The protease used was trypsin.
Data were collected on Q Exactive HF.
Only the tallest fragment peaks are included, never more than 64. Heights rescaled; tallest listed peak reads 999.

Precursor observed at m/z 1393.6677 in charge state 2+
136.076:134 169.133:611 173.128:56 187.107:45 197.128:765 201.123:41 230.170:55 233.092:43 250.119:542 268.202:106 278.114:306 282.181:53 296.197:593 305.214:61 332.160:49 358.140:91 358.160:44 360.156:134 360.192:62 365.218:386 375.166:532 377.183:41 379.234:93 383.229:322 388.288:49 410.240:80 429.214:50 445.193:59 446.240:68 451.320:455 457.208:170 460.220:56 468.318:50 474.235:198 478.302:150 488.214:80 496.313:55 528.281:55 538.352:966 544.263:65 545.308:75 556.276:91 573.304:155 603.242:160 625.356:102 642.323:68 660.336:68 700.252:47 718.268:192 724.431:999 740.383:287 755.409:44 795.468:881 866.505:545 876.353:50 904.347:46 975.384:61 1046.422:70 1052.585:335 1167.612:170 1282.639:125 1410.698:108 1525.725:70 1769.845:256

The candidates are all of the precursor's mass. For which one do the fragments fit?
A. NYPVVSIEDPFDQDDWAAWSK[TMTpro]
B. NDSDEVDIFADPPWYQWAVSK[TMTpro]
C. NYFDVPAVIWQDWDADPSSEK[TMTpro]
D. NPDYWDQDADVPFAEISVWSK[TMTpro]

Best fit: A
Count of matched b and y ions: 16 for A, 2 for B, 2 for C and 3 for D.

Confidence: confident, 99%
Interpreted peaks: Imm-Y = 136.076, int. PV-CO = 169.133, int. SI-CO = 173.128, int. VS = 187.107, int. PV = 197.128, int. SI = 201.123, a2 = 250.119, b2 = 278.114, int. PVV = 296.197, whole tag = 305.214, b3-NH3 = 358.140, int. IED = 358.160, int. DPF = 360.156, int. YPV = 360.192, b3 = 375.166, int. PVVS = 383.229, int. SIED = 445.193, a4 = 446.240, y1 = 451.320, b4-NH3 = 457.208, b4 = 474.235, int. PFDQ = 488.214, int. PVVSI = 496.313, y2 = 538.352, a5 = 545.308, b5-NH3 = 556.276, b5 = 573.304, int. PFDQD = 603.242, int. PVVSIE = 625.356, b6-H2O = 642.323, b6 = 660.336, int. PFDQDD = 718.268, y3 = 724.431, b7-H2O = 755.409, y4 = 795.468, y5 = 866.505, y6 = 1052.585, y7 = 1167.612, y8 = 1282.639, y9 = 1410.698, y10 = 1525.725, y12 = 1769.845